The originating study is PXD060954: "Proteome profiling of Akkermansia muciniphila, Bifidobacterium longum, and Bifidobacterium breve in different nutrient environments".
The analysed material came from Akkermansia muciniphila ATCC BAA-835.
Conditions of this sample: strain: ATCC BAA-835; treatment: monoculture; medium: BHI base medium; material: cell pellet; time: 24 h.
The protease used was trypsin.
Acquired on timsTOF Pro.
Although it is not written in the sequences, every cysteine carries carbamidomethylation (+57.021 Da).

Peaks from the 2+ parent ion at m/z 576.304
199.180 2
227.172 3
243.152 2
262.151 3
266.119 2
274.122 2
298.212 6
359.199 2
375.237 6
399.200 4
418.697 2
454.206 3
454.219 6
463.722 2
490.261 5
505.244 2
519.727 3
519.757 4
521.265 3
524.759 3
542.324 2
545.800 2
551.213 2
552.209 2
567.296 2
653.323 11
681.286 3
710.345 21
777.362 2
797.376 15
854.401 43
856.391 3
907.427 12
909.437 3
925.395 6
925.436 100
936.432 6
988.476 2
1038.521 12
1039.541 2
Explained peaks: {"y2+": 262.15, "y3+": 375.24, "y4+": 490.26, "y5+": 653.32, "y6+": 710.35, "y7+": 797.38, "y8+": 854.40, "y9+": 925.44, "y10+": 1038.52, "y10++": 519.76, "b2+": 227.17, "b3+": 298.21, "y8-H2O++": 418.70, "y9-H2O+": 907.43, "y9-H2O++": 454.22, "a2+": 199.18, "p-H2O++": 567.30}
Suggested sequence: LLAGSGYDLSR, probability 0.99
Species: Akkermansia muciniphila